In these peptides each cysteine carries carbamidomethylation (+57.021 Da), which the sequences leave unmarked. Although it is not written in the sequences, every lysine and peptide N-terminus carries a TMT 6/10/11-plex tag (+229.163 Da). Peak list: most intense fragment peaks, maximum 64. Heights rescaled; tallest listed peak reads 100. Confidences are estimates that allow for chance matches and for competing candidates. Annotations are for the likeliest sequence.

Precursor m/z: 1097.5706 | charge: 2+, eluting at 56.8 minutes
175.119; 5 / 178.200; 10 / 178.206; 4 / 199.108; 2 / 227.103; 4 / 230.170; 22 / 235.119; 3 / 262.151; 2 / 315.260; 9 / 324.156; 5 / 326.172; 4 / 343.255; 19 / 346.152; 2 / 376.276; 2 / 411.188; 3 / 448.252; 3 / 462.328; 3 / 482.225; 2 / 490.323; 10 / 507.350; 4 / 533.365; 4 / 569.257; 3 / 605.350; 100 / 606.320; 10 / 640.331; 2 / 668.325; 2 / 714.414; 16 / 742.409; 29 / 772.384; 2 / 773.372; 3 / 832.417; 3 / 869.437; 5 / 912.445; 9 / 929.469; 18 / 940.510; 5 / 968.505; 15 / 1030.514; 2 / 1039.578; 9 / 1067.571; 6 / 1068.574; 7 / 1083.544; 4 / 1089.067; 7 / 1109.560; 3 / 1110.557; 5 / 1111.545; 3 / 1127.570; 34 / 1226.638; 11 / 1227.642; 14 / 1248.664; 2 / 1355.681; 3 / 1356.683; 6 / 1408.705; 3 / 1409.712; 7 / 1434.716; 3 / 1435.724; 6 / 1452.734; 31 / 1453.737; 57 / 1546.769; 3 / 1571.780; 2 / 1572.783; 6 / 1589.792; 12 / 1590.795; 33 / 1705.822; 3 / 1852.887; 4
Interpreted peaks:
175.119,y1 +R
262.151,y2 +S
448.252,y4 +SV
606.320,y6 +SA
832.417,y8 +PE
929.469,y9 +P
1030.514,y10 +T
1127.570,y11 +P
1226.638,y12 +V
1355.681,y13 +E
1452.734,y14 +P
1589.792,y15 +H
343.255,b1 +L
490.323,b2 +F
605.350,b3 +D
742.409,b4 +H
968.505,b6 +PE
1067.571,b7 +V
912.445,y9-NH3
1109.560,y11-H2O
1434.716,y14-H2O
1571.780,y15-H2O
315.260,a1
462.328,a2
714.414,a4
940.510,a6
1039.578,a7
1089.067,precursor-NH3²⁺
199.108,internal-PT
227.103,internal-PE
235.119,internal-HP
324.156,internal-PPE
326.172,internal-PEV
411.188,internal-PPES
482.225,internal-PPESA
569.257,internal-PPESAS
230.170,tag ion
1068.574,b7+i
1227.642,y12+i
Sequence: LFDHPEVPTPPESASVSR
Probability correct: 99%
Could also be: none
Mods: only the fixed ones
Matched intensity: 71%
Cleavages seen: 14 of 17
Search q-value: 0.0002
Species: Mus musculus
Observed mass: 2193.127 Da

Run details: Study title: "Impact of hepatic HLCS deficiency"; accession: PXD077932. Biological source: Mus musculus. Experimental condition: run type: fraction series; material: liver; genotype: Hlcs floxed; time: 24 h fasted; tmt mix: eGFP-injected control and iCre-injected Hlcs liver knockout; fraction: 13. Digestion was done with trypsin. Fragmentation by HCD; spectra measured on Orbitrap Fusion Lumos.